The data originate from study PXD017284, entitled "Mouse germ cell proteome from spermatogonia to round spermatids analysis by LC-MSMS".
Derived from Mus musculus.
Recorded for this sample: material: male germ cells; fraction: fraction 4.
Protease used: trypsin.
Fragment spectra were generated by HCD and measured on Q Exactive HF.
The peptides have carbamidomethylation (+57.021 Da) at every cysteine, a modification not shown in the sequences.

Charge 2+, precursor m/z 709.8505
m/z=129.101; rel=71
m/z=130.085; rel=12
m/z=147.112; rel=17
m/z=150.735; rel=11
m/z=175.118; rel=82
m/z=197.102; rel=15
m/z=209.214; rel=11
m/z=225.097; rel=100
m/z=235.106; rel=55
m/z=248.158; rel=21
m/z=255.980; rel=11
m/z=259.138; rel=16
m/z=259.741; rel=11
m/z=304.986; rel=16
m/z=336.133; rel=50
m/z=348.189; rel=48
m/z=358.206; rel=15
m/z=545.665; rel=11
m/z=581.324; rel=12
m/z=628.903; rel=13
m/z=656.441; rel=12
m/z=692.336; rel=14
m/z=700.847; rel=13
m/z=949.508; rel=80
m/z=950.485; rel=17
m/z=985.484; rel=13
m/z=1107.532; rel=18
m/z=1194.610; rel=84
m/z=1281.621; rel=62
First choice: HSSGTPASVGSLYR
How sure: 90%
Other contenders: none
Elemental formula: C60H95N19O21 | Monoisotopic mass: 1417.6950 Da | Error: -6.0 ppm | Matched intensity: 41% | Measured neutral mass: 1417.686 Da
Fragment annotation:
m/z=129.101; rel=71; ion=unknown
m/z=130.085; rel=12; ion=unknown
m/z=147.112; rel=17; ion=unknown
m/z=150.735; rel=11; ion=unknown
m/z=175.118; rel=82; ion=y_1
m/z=197.102; rel=15; ion=a_2
m/z=209.214; rel=11; ion=unknown
m/z=225.097; rel=100; ion=b_2
m/z=235.106; rel=55; ion=unknown
m/z=248.158; rel=21; ion=unknown
m/z=255.980; rel=11; ion=unknown
m/z=259.138; rel=16; ion=unknown
m/z=259.741; rel=11; ion=unknown
m/z=304.986; rel=16; ion=unknown
m/z=336.133; rel=50; ion=unknown
m/z=348.189; rel=48; ion=unknown
m/z=358.206; rel=15; ion=unknown
m/z=545.665; rel=11; ion=unknown
m/z=581.324; rel=12; ion=unknown
m/z=628.903; rel=13; ion=unknown
m/z=656.441; rel=12; ion=unknown
m/z=692.336; rel=14; ion=unknown
m/z=700.847; rel=13; ion=precursor-H2O++
m/z=949.508; rel=80; ion=y_9
m/z=950.485; rel=17; ion=unknown
m/z=985.484; rel=13; ion=unknown
m/z=1107.532; rel=18; ion=unknown
m/z=1194.610; rel=84; ion=y_12
m/z=1281.621; rel=62; ion=unknown